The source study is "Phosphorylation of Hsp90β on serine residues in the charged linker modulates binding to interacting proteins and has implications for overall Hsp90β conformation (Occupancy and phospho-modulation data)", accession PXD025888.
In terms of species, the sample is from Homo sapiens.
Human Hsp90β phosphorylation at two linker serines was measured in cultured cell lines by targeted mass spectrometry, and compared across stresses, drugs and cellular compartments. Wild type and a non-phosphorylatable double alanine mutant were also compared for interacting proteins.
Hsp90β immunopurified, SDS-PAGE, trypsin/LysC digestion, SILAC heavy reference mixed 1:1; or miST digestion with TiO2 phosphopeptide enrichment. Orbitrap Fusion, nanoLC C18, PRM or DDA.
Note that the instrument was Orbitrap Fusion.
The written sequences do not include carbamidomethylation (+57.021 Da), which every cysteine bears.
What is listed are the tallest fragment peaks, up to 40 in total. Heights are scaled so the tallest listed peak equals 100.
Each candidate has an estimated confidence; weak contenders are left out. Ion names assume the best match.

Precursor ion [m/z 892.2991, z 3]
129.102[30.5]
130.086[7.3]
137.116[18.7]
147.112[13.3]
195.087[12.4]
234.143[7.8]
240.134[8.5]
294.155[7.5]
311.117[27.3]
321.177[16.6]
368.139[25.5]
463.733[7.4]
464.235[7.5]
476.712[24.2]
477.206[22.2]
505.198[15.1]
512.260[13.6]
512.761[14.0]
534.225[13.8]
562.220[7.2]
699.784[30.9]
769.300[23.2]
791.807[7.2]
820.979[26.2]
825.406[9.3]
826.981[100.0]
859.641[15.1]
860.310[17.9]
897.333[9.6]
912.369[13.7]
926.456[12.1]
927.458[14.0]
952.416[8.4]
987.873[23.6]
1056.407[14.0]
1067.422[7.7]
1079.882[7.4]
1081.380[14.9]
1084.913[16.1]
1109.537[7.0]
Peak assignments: 129.102 = y(1)-H2O; 130.086 = y(1)-NH3; 147.112 = y(1); 234.143 = y(2); 311.117 = b(2); 321.177 = y(3); 368.139 = b(3); 476.712 = y(8)++; 477.206 = a(4); 505.198 = b(4); 534.225 = y(9)++; 562.220 = b(5); 699.784 = y(12)-H3PO4++; 859.641 = p-H3PO4+++; 897.333 = b(8); 952.416 = y(8); 1081.380 = b(10)-H3PO4
Plausible peptides: {"[Acetyl]-MHGHGGYDS[Phospho]DFS[Phospho]DDERCGESSK": 0.99}
Error: -0.8 ppm; Cleavages seen: 10 of 21; Protein match: Protein FRA10AC1 (FRA10AC1, Q70Z53); Taxon: Homo sapiens; Neutral mass: 2673.875 Da; Residues the ladder does not order: M1-H2, G6-D8, S9-D13, E15-E19